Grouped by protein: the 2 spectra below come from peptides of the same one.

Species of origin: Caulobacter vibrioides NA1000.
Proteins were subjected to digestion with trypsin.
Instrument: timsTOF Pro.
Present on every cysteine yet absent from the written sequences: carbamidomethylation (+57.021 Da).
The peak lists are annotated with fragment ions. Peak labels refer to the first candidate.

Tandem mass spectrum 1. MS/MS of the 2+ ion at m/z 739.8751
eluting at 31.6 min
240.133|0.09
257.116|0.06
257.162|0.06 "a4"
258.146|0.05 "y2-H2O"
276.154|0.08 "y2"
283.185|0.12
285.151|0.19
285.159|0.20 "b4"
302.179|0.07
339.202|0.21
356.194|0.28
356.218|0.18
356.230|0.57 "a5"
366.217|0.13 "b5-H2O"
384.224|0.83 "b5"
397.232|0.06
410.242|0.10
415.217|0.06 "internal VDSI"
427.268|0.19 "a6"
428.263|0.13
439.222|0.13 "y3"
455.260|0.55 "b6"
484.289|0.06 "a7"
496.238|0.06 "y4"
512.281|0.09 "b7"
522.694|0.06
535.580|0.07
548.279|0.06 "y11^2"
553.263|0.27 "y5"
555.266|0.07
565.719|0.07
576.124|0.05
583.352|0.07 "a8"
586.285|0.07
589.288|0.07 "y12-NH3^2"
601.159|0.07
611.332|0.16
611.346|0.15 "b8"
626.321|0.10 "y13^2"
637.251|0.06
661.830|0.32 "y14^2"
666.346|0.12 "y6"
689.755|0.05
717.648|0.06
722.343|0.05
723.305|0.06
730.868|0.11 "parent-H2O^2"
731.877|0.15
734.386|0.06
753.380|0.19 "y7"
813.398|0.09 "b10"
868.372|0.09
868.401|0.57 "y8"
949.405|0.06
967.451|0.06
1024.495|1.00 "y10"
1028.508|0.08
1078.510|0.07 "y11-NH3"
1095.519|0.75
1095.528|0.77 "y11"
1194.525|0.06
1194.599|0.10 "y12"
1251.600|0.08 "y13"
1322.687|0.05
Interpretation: GVAGVAGVDSIGGYEK
How sure: 0.99

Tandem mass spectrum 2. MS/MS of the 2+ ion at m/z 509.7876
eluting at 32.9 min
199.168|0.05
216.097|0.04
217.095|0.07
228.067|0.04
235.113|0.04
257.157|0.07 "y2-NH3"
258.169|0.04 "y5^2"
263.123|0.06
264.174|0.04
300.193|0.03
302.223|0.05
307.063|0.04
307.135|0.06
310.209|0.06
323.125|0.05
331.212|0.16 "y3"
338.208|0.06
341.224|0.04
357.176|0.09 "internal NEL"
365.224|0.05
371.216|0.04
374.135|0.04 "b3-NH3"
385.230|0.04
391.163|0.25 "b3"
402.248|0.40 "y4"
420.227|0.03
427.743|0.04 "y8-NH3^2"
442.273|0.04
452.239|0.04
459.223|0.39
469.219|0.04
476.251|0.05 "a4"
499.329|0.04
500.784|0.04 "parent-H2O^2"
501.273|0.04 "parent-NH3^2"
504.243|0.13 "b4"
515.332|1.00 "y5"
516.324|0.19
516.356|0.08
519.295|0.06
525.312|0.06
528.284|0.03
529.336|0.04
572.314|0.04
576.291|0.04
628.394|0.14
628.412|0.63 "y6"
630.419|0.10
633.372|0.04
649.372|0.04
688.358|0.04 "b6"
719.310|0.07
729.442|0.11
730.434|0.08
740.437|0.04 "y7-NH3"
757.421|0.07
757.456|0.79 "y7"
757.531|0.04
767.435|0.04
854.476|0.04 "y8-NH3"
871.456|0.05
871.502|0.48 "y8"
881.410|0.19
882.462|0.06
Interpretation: FNELIAGVR
How sure: 0.99

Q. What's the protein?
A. AcrB-family cation/multidrug efflux pump (CCNA_02809, A0A0H3CBK5).

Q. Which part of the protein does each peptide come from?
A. GVAGVAGVDSIGGYEK (201-216), FNELIAGVR (697-705).

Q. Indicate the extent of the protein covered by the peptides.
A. The peptides include 25 of the 1080 residues of the protein (2%).